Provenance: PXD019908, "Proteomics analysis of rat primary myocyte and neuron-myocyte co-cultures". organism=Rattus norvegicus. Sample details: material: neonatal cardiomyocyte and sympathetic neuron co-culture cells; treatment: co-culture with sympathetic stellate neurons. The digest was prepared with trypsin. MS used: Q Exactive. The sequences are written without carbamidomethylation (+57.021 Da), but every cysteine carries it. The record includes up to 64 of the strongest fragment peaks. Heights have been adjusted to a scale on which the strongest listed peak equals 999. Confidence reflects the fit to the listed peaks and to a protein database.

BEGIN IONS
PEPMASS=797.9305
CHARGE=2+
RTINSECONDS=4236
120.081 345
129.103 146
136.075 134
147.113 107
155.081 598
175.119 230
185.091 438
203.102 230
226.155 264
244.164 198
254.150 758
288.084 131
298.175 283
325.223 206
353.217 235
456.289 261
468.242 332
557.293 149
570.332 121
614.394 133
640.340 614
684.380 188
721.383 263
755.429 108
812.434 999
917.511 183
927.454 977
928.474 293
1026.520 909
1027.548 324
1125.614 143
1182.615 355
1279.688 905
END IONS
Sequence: TTLPGVVDGANNPAIR, probability 99%
Mods: none
Theoretical neutral mass: 1593.8475 Da
Precursor error: -0.6 ppm
Matched intensity: 75%
Cleavages seen: 12 of 15
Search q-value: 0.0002
Peaks accounted for: 812.434 = y8, 927.454 = y9, 1026.520 = y10, 1279.688 = y13, 254.150 = internal PGV, 640.340 = y13++, 155.081 = internal PG, 185.091 = b2-H2O, 1182.615 = y12, 468.242 = internal PGVVD, 298.175 = b3-H2O, 456.289 = y4, 353.217 = internal PGVV, 203.102 = b2, 175.119 = y1, 684.380 = y6, 1125.614 = y11, 570.332 = y5, 755.429 = y7